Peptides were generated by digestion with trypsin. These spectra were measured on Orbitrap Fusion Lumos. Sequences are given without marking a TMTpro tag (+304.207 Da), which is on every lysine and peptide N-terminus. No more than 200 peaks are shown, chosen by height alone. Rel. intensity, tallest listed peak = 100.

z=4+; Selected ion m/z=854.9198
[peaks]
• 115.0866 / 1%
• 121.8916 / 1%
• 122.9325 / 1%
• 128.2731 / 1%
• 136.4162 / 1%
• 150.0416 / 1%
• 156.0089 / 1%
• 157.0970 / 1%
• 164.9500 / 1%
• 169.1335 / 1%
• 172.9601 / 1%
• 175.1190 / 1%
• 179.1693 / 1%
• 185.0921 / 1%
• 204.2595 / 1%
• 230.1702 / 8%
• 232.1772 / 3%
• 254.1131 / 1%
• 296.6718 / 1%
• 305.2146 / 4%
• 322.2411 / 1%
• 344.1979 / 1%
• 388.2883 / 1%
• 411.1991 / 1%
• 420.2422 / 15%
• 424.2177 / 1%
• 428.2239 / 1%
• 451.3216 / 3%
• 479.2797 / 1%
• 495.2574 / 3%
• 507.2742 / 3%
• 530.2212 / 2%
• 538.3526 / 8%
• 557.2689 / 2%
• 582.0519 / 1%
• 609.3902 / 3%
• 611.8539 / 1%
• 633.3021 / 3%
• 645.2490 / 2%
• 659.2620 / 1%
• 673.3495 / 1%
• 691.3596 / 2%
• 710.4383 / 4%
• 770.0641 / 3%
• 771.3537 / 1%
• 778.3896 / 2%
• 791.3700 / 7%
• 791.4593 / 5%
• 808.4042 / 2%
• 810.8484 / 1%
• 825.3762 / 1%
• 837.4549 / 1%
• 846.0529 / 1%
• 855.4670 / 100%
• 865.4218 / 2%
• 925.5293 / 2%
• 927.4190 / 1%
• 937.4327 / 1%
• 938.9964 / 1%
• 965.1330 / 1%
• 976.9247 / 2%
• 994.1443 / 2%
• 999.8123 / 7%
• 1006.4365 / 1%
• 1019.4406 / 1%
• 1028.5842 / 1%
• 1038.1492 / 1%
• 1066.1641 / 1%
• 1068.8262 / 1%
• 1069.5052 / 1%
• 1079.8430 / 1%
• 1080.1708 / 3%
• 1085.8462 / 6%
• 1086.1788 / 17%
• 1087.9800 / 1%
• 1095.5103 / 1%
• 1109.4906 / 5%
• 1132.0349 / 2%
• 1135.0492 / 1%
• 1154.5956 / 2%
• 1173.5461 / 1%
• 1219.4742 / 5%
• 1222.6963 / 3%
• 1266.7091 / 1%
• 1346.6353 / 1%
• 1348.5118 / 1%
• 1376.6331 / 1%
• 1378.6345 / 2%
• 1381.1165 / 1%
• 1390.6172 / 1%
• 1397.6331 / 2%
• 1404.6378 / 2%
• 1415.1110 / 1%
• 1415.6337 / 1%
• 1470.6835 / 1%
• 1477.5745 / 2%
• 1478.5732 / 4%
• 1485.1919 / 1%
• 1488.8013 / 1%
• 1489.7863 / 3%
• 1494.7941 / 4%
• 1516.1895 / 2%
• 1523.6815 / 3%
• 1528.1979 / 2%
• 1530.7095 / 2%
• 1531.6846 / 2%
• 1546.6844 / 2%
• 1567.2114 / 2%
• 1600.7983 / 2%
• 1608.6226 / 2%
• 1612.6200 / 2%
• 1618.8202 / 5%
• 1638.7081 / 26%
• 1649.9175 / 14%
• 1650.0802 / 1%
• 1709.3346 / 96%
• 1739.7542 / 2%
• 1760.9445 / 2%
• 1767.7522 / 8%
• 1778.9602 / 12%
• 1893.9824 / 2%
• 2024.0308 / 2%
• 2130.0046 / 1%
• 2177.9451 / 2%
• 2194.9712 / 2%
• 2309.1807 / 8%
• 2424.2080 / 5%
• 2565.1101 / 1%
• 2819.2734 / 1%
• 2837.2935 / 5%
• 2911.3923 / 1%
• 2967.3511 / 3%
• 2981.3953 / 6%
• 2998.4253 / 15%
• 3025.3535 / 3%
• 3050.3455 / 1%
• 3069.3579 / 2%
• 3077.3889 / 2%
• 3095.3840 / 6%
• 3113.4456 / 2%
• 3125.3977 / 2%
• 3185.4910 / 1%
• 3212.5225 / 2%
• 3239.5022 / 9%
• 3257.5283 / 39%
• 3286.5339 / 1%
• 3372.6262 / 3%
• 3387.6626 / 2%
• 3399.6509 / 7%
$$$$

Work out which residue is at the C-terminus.
K (lysine).

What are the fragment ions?
y1 451.3216; y2 538.3526; y3 609.3902; y4 710.4383; y6 925.5293; y9 1222.6963; y9++ 611.8539; y13 1649.9175; y14 1778.9602; y15 1893.9824; y18++ 1154.5956; y18+++ 770.0641; y19+++ 808.4042; y25+++ 999.8123; b1 420.2422; b2 507.2742; b4 691.3596; b5 778.3896; b6 865.4218; b8 1109.4906; b9++ 633.3021; b11 1523.6815; b12 1638.7081; b13 1767.7522; b17 2194.9712; b23++ 1404.6378; y14-H2O 1760.9445; b4-H2O 673.3495; b10-H2O 1376.6331; b12-H2O++ 810.8484; b17-NH3 2177.9451; a2 479.2797; a13 1739.7542; int PSSR 428.2239; int EDRE 530.2212; tag ion 305.2146

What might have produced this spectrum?
DSPSSSEDREEDEPSSRPVTSQTASK (very high)